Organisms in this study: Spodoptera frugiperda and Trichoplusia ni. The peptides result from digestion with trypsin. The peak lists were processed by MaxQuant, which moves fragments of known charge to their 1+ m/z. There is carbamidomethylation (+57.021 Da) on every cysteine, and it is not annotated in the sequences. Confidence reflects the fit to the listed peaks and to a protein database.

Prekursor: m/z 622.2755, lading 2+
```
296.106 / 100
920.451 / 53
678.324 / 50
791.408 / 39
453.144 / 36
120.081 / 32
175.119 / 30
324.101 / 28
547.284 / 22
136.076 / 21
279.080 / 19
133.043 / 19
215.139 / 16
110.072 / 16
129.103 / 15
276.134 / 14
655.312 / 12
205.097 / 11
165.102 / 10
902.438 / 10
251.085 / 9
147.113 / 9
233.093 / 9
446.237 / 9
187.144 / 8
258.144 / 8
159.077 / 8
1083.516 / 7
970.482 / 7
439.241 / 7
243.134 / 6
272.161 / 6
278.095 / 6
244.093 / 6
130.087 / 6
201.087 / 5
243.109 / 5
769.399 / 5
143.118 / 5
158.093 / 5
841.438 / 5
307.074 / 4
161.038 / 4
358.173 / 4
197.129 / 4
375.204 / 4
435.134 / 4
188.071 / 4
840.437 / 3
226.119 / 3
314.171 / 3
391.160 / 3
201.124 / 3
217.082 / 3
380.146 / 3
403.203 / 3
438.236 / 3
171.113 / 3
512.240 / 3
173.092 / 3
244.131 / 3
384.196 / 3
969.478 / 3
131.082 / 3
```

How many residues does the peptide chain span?
Residues: 10.

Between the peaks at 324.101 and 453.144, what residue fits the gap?
The interval measures 129.043 and matches glutamate (E), residue mass 129.043.

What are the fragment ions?
133.043 [a1] | 136.076 [immonium Y] | 158.093 [y1-NH3] | 173.092 [internal TA] | 175.119 [y1] | 201.087 [internal AE] | 215.139 [internal EI-CO] | 226.119 [internal TAA-H2O] | 243.134 [internal EI] | 244.131 [internal TAA] | 296.106 [a2] | 324.101 [b2] | 358.173 [y3-NH3] | 435.134 [b3-H2O] | 446.237 [y4] | 453.144 [b3] | 547.284 [y5] | 678.324 [y6] | 791.408 [y7] | 902.438 [y8-H2O] | 920.451 [y8] | 1083.516 [y9]

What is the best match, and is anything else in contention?
- CYEIMTAAER (prob. 0.99)

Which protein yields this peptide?
SFRICE_021592 (SFRICE_021592, A0A2H1VEV3, Spodoptera frugiperda), residues 427 to 436; it is shared, with other genes numbering 1.

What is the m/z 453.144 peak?
m/z: 453.144 | Ion: b3 | Description: the first 3 residues (CYE), charge 1+